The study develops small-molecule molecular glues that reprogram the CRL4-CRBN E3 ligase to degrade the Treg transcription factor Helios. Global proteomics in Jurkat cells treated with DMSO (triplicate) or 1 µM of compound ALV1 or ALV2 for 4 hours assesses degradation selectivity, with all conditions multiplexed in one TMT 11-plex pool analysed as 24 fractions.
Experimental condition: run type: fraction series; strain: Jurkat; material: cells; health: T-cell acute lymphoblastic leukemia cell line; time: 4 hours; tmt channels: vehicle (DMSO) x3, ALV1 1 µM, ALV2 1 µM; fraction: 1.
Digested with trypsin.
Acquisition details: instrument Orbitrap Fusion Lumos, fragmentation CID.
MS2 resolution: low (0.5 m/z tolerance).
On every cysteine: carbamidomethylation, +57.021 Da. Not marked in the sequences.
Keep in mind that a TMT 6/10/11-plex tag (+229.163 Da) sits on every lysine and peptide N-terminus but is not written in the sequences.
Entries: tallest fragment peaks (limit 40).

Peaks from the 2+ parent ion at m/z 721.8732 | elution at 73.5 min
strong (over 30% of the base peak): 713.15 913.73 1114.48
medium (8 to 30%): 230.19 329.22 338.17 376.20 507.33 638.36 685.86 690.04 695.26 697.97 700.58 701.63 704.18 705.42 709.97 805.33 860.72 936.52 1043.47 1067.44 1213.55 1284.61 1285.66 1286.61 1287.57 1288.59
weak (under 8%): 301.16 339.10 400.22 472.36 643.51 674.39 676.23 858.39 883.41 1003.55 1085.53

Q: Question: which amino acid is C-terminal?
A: Lysine, K.

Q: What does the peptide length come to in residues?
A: A total of 8 residues.

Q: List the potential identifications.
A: VACNMMMK
How sure: 99%
Not ruled out: nothing close

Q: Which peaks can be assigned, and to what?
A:
- y1, 376.20
- y2, 507.33
- y3, 638.36
- y5, 883.41
- y6, 1043.47
- y7, 1114.48
- b1, 329.22
- b2, 400.22
- b4, 674.39
- b5, 805.33
- b6, 936.52
- b7, 1067.44
- a1, 301.16
- parent-H2O++, 713.15

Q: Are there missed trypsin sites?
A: None.

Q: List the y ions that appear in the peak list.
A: y1, y2, y3, y5, y6 and y7.

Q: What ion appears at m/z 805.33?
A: The peak at m/z 805.33 comes from b5, that is, the first 5 residues (VACNM), charge 1+.

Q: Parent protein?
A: Erythroid differentiation-related factor 1 (EDRF1, Q3B7T1), residues 463 to 470.